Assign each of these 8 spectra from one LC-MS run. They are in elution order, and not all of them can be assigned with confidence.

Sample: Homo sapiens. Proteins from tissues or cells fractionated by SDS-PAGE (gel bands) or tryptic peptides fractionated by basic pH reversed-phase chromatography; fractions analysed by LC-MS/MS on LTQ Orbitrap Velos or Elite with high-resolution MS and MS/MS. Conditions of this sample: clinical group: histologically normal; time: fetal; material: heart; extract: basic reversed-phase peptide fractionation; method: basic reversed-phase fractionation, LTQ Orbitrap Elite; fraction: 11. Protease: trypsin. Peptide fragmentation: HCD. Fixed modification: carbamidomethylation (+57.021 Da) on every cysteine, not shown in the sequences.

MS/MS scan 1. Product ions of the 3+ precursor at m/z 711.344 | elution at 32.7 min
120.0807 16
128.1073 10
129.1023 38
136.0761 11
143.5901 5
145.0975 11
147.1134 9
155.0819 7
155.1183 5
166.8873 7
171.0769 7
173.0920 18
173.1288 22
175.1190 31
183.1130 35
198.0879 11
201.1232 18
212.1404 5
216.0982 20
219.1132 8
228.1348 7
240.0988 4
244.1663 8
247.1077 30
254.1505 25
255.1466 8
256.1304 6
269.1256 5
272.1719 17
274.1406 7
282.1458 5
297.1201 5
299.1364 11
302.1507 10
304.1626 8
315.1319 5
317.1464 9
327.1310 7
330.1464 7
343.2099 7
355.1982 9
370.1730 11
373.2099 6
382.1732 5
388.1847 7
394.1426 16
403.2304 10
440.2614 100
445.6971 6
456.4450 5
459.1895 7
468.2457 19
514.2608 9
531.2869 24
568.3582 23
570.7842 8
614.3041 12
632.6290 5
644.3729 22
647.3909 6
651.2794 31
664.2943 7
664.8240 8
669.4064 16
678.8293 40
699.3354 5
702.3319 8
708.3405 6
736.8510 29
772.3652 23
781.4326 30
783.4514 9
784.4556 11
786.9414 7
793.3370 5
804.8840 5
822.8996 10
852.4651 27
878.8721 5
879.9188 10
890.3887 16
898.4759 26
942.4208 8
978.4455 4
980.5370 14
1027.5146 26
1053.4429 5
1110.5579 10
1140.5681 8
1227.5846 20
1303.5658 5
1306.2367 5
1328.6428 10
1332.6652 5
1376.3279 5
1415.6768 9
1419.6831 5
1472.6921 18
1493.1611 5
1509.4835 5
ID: VTATNTAGSTSCQAHLQVER picked at isotope +1 90%
Elemental formula: C85H143N29O33S
Cleavages seen: 17 of 19
Protein match: Titin (TTN, Q8WZ42)
Location: 32795-32814
Order taken from the database: V1-T2, A3-T4
Explained peaks:
a2	173.1288
y1	175.1190
b2-H2O	183.1130
int AGS-H2O	198.0879
b2	201.1232
int AGS	216.0982
a3	244.1663
b3-H2O	254.1505
int TAT-H2O	256.1304
int TAT	274.1406
int TNT-H2O	299.1364
y2	304.1626
int TNT	317.1464
b4-H2O	355.1982
b4	373.2099
int TATN	388.1847
y3	403.2304
y4-NH3	514.2608
y4	531.2869
y9 2+	570.7842
y10 2+	614.3041
y5	644.3729
y11 2+	664.8240
b8-NH3	699.3354
y12 2+	708.3405
y13 2+	736.8510
y14 2+	772.3652
y6	781.4326
y15 2+	822.8996
y7	852.4651
y16 2+	879.9188
y8	980.5370
y9	1140.5681
y10	1227.5846
y11	1328.6428
y12	1415.6768
y13	1472.6921

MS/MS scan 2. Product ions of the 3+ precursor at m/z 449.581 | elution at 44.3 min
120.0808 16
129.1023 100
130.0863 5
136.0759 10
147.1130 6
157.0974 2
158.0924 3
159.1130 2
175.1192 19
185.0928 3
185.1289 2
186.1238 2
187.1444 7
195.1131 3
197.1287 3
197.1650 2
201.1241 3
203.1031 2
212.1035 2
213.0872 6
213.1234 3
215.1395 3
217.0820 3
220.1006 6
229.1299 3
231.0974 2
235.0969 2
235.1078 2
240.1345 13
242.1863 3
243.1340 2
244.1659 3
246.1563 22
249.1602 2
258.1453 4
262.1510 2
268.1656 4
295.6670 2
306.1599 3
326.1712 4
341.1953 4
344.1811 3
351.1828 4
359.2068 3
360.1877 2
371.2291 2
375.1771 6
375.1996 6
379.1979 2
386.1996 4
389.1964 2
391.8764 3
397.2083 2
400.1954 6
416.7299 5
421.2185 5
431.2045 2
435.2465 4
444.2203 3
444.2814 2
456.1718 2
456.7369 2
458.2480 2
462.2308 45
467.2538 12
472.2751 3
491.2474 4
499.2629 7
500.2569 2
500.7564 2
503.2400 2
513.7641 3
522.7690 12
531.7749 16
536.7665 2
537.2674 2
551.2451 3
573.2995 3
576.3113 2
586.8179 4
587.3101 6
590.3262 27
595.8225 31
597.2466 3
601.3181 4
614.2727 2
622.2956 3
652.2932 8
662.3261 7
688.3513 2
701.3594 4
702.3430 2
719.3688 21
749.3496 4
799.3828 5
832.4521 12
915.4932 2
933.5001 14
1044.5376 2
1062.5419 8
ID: [Carbamyl]-IKETLEKSEAR 99%
Elemental formula: C56H99N17O21
Cleavages seen: 10 of 10
Protein match: Myosin-6 (MYH6, P13533)
Location: 861-871
Order taken from the database: none
Explained peaks:
a1	129.1023
b1	157.0974
y1-NH3	158.0924
y1	175.1192
int TL-CO	187.1444
int TL-H2O	197.1287
int ET-CO	203.1031
int ET-H2O	213.0872
int TL	215.1395
int SE	217.0820
y2-NH3	229.1299
int ET	231.0974
int LE	243.1340
y2	246.1563
b4 2+	258.1453
b2-NH3	268.1656
y5 2+	295.6670
int ETL-H2O	326.1712
int ETL	344.1811
y6-H2O 2+	351.1828
y6 2+	360.1877
int LEK	371.2291
y3	375.1996
b3-NH3	397.2083
y7 2+	416.7299
y4-H2O	444.2203
y8-H2O 2+	458.2480
y4	462.2308
y8 2+	467.2538
int KETL	472.2751
y9-H2O 2+	522.7690
y9 2+	531.7749
y5-NH3	573.2995
b10 2+	586.8179
y10-NH3 2+	587.3101
y5	590.3262
y10 2+	595.8225
y6-H2O	701.3594
y6-NH3	702.3430
y6	719.3688
y7	832.4521
y8-H2O	915.4932
y8	933.5001
y9-H2O	1044.5376
y9	1062.5419

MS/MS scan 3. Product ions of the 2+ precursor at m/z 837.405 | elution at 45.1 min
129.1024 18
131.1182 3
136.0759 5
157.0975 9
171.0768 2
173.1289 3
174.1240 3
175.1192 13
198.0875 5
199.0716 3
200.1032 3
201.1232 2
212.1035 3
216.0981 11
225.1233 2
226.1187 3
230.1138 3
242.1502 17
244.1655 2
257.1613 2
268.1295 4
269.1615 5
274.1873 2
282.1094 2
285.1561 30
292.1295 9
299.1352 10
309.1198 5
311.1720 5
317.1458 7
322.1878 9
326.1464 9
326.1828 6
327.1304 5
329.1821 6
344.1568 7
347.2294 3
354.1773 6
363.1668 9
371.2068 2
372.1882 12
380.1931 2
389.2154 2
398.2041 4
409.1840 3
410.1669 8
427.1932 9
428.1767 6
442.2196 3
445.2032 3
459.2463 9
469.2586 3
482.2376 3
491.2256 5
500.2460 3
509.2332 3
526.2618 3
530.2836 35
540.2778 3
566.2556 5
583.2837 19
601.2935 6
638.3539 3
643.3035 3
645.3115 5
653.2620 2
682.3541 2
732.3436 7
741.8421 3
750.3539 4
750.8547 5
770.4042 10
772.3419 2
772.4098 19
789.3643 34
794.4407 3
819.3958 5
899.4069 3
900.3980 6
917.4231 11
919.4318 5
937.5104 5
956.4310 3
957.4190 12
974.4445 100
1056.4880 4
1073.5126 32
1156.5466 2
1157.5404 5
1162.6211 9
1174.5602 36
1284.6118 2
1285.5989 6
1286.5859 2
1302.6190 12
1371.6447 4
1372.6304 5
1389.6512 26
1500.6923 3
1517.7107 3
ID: [Carbamyl]-IQSQTVGQGSDAHFR 99%
Elemental formula: C69H108N24O25
Cleavages seen: 14 of 14
Protein match: Titin (TTN, Q8WZ42)
Location: 2084-2098
Order taken from the database: none
Explained peaks:
a1	129.1024
b1	157.0975
int TV-CO	173.1289
y1	175.1192
int QS-H2O	198.0875
int TV	201.1232
int QT-H2O	212.1035
int QS	216.0981
int QT	230.1138
a2	257.1613
b2-NH3	268.1295
b2	285.1561
int SQT-H2O	299.1352
int QTV-H2O	311.1720
int SQT	317.1458
y2	322.1878
int QSQ-H2O	326.1464
int QTV	329.1821
int QSQ	344.1568
b3-H2O	354.1773
b3	372.1882
y3-NH3	442.2196
int QSQT	445.2032
y3	459.2463
b4-H2O	482.2376
b4	500.2460
y4	530.2836
b5-H2O	583.2837
b5	601.2935
y12-NH3 2+	643.3035
y5	645.3115
b6-H2O	682.3541
y6	732.3436
b14 2+	750.3539
b14 2+ iso1	750.8547
y7-NH3	772.3419
y7	789.3643
y8-H2O	899.4069
y8-NH3	900.3980
y8	917.4231
y9-H2O	956.4310
y9-NH3	957.4190
y9	974.4445
y10-NH3	1056.4880
y10	1073.5126
y11-H2O	1156.5466
y11-NH3	1157.5404
y11	1174.5602
y12-H2O	1284.6118
y12-NH3	1285.5989
y12	1302.6190
y13-H2O	1371.6447
y13-NH3	1372.6304
y13	1389.6512
y14-NH3	1500.6923
y14	1517.7107

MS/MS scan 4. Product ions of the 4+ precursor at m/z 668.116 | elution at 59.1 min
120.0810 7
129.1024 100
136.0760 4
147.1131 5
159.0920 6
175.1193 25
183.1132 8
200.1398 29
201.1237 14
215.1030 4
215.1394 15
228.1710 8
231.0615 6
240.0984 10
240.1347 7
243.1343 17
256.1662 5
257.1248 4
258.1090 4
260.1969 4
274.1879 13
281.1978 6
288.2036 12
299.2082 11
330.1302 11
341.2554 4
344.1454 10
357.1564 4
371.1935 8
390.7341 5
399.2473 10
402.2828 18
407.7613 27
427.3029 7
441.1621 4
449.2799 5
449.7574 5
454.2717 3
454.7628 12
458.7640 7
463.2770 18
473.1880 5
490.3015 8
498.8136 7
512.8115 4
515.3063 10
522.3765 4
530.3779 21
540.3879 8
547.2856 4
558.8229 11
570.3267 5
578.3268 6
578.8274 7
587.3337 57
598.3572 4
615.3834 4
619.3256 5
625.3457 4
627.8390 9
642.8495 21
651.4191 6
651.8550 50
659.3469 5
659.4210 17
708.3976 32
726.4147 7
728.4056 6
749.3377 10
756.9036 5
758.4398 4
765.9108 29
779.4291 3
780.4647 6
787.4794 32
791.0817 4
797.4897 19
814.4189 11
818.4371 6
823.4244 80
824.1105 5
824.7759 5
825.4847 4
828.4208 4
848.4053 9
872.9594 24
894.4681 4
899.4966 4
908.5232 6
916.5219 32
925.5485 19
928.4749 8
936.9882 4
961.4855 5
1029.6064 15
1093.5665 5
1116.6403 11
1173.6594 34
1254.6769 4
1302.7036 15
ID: AKVKLEQQVDDLEGSLEQEKKVR 98%
Elemental formula: C114H197N33O40
Cleavages seen: 20 of 22
Protein match: Myosin-7 (MYH7, P12883)
Location: 1023-1045
Order taken from the database: A1-K2, E6-Q7
Explained peaks:
y1	175.1193
b2-NH3	183.1132
b2	200.1398
int SL	201.1237
int VD	215.1030
int LE-CO	215.1394
int KV	228.1710
int DD	231.0615
int EQ-H2O	240.0984
int LE	243.1343
int QQ	257.1248
int EQ	258.1090
y2	274.1879
b3-H2O	281.1978
b3	299.2082
int VDD	330.1302
int VKL	341.2554
int DDL	344.1454
int LEQ	371.1935
b7-NH3 2+	390.7341
b7 2+	399.2473
y3	402.2828
b4	427.3029
y7-H2O 2+	449.7574
b8-H2O 2+	454.2717
b8-NH3 2+	454.7628
y7 2+	458.7640
b8 2+	463.2770
int DDLE	473.1880
b9 2+	512.8115
y8 2+	515.3063
b5-H2O	522.3765
y4	530.3779
b5	540.3879
y9 2+	558.8229
b10 2+	570.3267
y10-H2O 2+	578.3268
y10-H2O 2+ iso1	578.8274
y10 2+	587.3337
b11-NH3 2+	619.3256
b11 2+	627.8390
y11-H2O 2+	642.8495
b6-H2O	651.4191
y11 2+	651.8550
y5	659.4210
y12 2+	708.3976
y13-H2O 2+	756.9036
y13 2+	765.9108
b7-NH3	780.4647
y6	787.4794
y20 3+	791.0817
b7	797.4897
y14-H2O 2+	814.4189
y14 2+	823.4244
y21 3+	824.1105
y15 2+	872.9594
y7-NH3	899.4966
b8-NH3	908.5232
y7	916.5219
b8	925.5485
y16-NH3 2+	928.4749
y16 2+	936.9882
y8	1029.6064
y9	1116.6403
y10	1173.6594
b11	1254.6769
y11	1302.7036

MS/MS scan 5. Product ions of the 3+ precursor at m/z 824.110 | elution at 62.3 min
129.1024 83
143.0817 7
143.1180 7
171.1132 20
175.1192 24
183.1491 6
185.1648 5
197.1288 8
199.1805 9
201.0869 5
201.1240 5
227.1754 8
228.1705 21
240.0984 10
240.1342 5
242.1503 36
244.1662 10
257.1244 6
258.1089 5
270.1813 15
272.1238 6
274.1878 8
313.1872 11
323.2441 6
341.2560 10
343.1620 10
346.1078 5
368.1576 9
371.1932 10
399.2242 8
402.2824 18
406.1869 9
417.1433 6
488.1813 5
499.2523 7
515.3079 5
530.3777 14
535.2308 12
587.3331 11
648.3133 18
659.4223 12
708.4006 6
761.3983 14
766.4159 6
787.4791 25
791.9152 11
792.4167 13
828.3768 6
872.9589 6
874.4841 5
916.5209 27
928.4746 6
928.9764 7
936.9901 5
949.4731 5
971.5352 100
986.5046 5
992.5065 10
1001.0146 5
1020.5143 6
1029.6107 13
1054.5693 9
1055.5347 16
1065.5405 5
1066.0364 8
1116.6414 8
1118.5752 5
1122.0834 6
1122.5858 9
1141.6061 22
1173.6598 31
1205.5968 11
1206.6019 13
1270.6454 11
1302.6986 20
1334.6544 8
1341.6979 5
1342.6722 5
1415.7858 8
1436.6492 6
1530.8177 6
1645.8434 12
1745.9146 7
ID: VKLEQQVDDLEGSLEQEKKVR 99%
Elemental formula: C105H180N30O38
Cleavages seen: 19 of 20
Order taken from the database: V1-K2
Explained peaks:
y1	175.1192
b2	228.1705
y2	274.1878
b3-H2O	323.2441
b3	341.2560
int QVD	343.1620
int LEQ	371.1932
y3	402.2824
int LEQQ	499.2523
y8 2+	515.3079
y4	530.3777
y10 2+	587.3331
y5	659.4223
y12 2+	708.4006
y6	787.4791
y15 2+	872.9589
y7	916.5209
y16-NH3 2+	928.4746
y16-NH3 2+ iso1	928.9764
y16 2+	936.9901
y17-NH3 2+	992.5065
y17 2+	1001.0146
y8	1029.6107
b9	1055.5347
y18 2+	1065.5405
y18 2+ iso1	1066.0364
y9	1116.6414
y19 2+	1122.0834
y19 2+ iso1	1122.5858
y10	1173.6598
y11	1302.6986
y12	1415.7858
y13	1530.8177
y14	1645.8434

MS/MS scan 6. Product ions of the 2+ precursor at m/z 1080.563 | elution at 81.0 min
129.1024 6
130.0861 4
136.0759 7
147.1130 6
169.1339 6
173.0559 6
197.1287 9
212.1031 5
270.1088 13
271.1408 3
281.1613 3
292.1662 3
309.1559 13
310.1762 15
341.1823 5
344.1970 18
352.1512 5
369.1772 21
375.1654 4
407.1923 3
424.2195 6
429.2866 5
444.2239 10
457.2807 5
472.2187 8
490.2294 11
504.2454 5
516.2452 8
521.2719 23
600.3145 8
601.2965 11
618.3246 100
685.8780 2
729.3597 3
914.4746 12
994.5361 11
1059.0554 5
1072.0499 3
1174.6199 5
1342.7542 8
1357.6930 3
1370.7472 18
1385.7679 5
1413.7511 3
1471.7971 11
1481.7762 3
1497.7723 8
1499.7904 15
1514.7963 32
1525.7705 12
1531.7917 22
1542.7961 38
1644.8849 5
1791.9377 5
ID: [Carbamyl]-EPVFIPRPGITYEPPNYK 99%
Elemental formula: C102H150N24O28
Cleavages seen: 11 of 17
Protein match: Myosin-binding protein C, cardiac-type (MYBPC3, Q14896)
Location: 1156-1173
Order taken from the database: P6-Y12
Explained peaks:
y1-H2O	129.1024
y1-NH3	130.0861
imm(Y)	136.0759
y1	147.1130
int PV-CO	169.1339
b1	173.0559
int PV	197.1287
int PN	212.1031
b2	270.1088
y2-H2O	292.1662
int PPN	309.1559
y2	310.1762
a3	341.1823
int PVF	344.1970
b3	369.1772
int PNY	375.1654
y3-NH3	407.1923
y3	424.2195
int PVFI	457.2807
int PPNY	472.2187
y4-NH3	504.2454
b4	516.2452
y4	521.2719
y5-NH3	601.2965
y5	618.3246
y6-H2O	729.3597
y17 2+	994.5361
prec-NH3 2+	1072.0499
b12	1413.7511
a13	1514.7963
b13-NH3	1525.7705
y13	1531.7917
b13	1542.7961
y14	1644.8849
y15	1791.9377

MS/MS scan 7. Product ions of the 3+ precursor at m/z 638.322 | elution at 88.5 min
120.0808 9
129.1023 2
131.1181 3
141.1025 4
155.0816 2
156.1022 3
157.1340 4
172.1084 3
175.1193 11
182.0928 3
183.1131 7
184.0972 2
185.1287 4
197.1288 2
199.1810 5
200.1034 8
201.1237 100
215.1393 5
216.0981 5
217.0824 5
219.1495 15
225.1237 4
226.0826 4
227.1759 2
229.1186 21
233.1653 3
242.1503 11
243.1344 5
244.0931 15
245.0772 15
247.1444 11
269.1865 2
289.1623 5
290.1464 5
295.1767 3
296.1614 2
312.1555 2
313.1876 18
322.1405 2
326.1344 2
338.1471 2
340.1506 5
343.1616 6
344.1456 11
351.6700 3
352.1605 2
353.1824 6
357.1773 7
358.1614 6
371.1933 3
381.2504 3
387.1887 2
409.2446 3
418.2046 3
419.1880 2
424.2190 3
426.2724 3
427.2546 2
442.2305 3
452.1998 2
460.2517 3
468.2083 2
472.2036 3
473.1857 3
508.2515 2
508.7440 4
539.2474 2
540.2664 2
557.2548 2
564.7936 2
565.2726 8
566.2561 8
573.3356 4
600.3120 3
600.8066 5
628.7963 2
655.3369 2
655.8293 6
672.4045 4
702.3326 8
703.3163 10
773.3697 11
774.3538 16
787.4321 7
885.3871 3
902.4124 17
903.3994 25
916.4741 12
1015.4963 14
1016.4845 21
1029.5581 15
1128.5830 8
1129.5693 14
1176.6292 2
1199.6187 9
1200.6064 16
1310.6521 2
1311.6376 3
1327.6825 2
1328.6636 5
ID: DLNELQALIEAHFENR picked at isotope +1 45%; or DLNELQ[Deamidated]ALIEAHFENR 30%; or DLN[Deamidated]ELQALIEAHFENR 10%; or DLNELQALIEAHFEN[Deamidated]R 5%
Protein match: Troponin T, cardiac muscle (TNNT2, P45379)
Location: 108-123
Explained peaks under the best match:
imm(F)	120.0808
y1	175.1193
a2	201.1237
b2	229.1186
y2	289.1623
int LQA	313.1876
b3-NH3	326.1344
int EAH	338.1471
b3	343.1616
y5 2+	351.6700
int ELQ-H2O	353.1824
int LNE	357.1773
int ELQ	371.1933
y6 2+	387.1887
y3	418.2046
int LQAL	426.2724
int ALIE	427.2546
int ELQA	442.2305
b4	472.2036
y8 2+	508.2515
y9 2+	564.7936
y4	565.2726
y10 2+	600.3120
y11-H2O 2+	655.3369
y11-NH3 2+	655.8293
y5	702.3326
y6	773.3697
y7-NH3	885.3871
y7	902.4124
y8	1015.4963
y9	1128.5830
y10	1199.6187
y11-NH3	1310.6521
y11	1327.6825

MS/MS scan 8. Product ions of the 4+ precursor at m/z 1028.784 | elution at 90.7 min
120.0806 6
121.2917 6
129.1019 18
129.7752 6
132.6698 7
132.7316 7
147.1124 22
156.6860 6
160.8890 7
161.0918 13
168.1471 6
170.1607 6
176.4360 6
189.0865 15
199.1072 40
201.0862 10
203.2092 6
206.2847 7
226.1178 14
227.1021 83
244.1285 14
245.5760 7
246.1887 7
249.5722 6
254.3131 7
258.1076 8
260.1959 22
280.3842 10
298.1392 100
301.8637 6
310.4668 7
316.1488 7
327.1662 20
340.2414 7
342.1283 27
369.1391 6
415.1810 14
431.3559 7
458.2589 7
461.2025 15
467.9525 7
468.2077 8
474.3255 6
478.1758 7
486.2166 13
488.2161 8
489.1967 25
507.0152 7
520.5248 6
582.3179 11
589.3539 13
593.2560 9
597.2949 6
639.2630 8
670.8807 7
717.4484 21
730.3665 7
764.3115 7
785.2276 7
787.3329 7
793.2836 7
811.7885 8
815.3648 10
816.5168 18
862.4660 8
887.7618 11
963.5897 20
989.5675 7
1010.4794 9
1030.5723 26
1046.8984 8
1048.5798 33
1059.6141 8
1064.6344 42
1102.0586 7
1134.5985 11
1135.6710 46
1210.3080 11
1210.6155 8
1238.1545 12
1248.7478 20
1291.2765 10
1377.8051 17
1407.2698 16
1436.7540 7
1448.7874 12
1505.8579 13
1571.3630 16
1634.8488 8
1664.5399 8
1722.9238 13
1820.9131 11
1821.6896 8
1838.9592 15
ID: STPEAPEDFPQTPLKGPAVEALDSEQEIATFVKDTILK 90%
Elemental formula: C184H291N43O63
Cleavages seen: 16 of 37
Protein match: Titin (TTN, Q8WZ42)
Location: 3727-3764
Order taken from the database: S1-T2, P3-E4, P6-F9, P10-E25, T35-I36
Explained peaks:
imm(F)	120.0806
y1-H2O	129.1019
y1	147.1124
a2	161.0918
b2	189.0865
int GPA	226.1178
y2	260.1959
int PEA	298.1392
int LDS	316.1488
int PQT	327.1662
int PED	342.1283
b4	415.1810
int KDTI	458.2589
b5-H2O	468.2077
y4	474.3255
b5	486.2166
int DFPQ	488.2161
int PEDF	489.1967
y5	589.3539
int PEAPED	639.2630
y6	717.4484
y7	816.5168
y8	963.5897
y29 3+	1046.8984
y9	1064.6344
y10	1135.6710
y11	1248.7478
y12	1377.8051
y27-NH3 2+	1448.7874
y13	1505.8579